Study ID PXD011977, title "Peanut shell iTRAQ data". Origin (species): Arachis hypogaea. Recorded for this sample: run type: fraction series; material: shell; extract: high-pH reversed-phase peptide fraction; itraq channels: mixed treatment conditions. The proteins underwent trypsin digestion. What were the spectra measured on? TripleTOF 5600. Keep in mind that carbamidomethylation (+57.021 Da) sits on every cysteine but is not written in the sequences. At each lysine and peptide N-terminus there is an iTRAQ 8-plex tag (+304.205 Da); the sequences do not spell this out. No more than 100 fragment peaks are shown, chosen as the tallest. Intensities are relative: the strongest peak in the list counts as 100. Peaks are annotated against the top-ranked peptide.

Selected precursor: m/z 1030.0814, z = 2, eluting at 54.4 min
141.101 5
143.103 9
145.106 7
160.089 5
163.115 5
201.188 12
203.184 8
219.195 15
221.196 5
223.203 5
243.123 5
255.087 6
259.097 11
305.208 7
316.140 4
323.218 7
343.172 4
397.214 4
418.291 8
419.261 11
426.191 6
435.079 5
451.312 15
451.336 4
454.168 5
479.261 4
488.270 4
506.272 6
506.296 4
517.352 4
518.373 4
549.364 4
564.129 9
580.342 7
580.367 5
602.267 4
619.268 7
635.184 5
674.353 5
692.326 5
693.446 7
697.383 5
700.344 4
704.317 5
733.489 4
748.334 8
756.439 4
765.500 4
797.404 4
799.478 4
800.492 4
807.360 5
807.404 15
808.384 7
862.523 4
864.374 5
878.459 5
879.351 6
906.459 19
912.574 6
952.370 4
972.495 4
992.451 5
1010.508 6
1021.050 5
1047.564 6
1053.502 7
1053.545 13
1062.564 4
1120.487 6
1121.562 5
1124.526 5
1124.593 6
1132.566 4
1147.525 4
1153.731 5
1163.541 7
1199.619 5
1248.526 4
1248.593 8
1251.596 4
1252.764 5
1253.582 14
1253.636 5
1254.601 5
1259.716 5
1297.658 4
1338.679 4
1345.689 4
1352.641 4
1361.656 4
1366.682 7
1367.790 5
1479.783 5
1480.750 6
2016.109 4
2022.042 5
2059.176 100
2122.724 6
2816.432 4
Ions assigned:
906.459 → b5
451.312 → y1
807.404 → b4
1053.545 → b6
419.261 → b1
693.446 → y3
1366.682 → b9
1124.593 → b7
1252.764 → y8
1253.636 → b8
1479.783 → b10
674.353 → b3-H2O
580.367 → y2
1367.790 → y9
506.296 → b2
Best match: NSWDVFAEILEK (very high)
Error: +11.4 ppm; Neutral mass: 2058.148 Da; Residues whose order the peaks leave open: none